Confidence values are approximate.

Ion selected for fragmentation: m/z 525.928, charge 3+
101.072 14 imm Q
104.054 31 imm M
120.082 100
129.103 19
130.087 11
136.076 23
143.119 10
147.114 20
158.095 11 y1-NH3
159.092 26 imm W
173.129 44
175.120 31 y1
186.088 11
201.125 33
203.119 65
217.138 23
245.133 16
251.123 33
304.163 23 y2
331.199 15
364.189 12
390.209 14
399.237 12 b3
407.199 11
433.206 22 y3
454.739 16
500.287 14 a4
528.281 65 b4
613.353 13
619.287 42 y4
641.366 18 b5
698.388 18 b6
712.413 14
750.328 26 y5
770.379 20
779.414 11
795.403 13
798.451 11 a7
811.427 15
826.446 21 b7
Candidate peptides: {"RLEEIGQMWEER": "high"}
Elemental formula: C67H106N20O22S
Calculated mass: 1574.7511 Da
Explained intensity: 41%
From protein: High-affinity glucose transporter 1 (HGT1, A0A1D8PCL1)
Location: 486-497
Residues the ladder does not order: R1-E3

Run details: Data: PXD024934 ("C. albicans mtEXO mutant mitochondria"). The sample was prepared from Candida albicans. Recorded for this sample: material: isolated mitochondria; extract: FASP trypsin digest. Protease: trypsin. Acquisition details: instrument LTQ Orbitrap Elite, fragmentation HCD.